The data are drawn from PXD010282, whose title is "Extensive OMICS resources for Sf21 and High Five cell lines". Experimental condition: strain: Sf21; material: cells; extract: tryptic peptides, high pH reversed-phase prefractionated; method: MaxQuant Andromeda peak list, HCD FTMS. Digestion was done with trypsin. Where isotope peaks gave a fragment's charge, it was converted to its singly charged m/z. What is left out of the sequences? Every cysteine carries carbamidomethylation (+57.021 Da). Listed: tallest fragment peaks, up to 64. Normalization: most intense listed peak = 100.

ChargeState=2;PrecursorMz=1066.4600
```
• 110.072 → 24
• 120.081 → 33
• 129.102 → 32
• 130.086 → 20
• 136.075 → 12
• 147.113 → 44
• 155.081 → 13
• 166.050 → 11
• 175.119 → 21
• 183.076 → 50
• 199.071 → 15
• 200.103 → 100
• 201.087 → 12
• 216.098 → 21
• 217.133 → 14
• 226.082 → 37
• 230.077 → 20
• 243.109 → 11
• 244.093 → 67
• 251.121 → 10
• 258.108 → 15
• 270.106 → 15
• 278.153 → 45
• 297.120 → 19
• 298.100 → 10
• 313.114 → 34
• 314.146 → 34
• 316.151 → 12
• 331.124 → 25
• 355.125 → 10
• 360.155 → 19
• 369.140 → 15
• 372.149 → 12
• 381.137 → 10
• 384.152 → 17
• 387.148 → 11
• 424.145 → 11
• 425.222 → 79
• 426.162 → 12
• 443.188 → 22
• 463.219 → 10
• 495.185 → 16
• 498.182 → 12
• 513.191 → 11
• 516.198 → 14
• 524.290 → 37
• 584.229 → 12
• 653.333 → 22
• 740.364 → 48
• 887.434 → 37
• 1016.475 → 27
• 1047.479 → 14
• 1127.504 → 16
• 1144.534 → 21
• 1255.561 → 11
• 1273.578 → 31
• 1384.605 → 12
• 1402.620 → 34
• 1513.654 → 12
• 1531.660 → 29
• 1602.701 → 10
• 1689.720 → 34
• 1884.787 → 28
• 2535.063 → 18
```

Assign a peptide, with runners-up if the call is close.
1) AQNESAEEEQEFSEVFMK, confident, 99%

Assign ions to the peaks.
147.11: y1 +K; 278.15: y2 +M; 425.22: y3 +F; 524.29: y4 +V; 653.33: y5 +E; 740.36: y6 +S; 887.43: y7 +F; 1016.48: y8 +E; 1144.53: y9 +Q; 1273.58: y10 +E; 1402.62: y11 +E; 1531.66: y12 +E; 1602.70: y13 +A; 1689.72: y14 +S; 200.10: b2 +AQ; 314.15: b3 +N; 443.19: b4 +E; 129.10: y1-H2O; 130.09: y1-NH3; 1127.50: y9-NH3; 1255.56: y10-H2O; 1384.61: y11-H2O; 1513.65: y12-H2O; 183.08: b2-NH3; 297.12: b3-NH3; 426.16: b4-NH3; 513.19: b5-NH3; 584.23: b6-NH3; 201.09: int. AE; 216.10: int. NE-CO; 226.08: int. NE-H2O; 243.11: int. QN; 244.09: int. NE; 258.11: int. EQ; 313.11: int. NES-H2O; 316.15: int. SEV; 331.12: int. NES; 369.14: int. EEQ-H2O; 372.15: int. QNE; 387.15: int. EEQ; 463.22: int. FSEV; 516.20: int. EEEQ; 120.08: F immonium

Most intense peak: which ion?
m/z 200.103 corresponds to b2, i.e. the first 2 residues (AQ), charge 1+.

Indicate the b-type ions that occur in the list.
b2, b3 and b4.

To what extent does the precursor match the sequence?
The m/z should be 1066.4599 in theory, so the error is +0.1 ppm.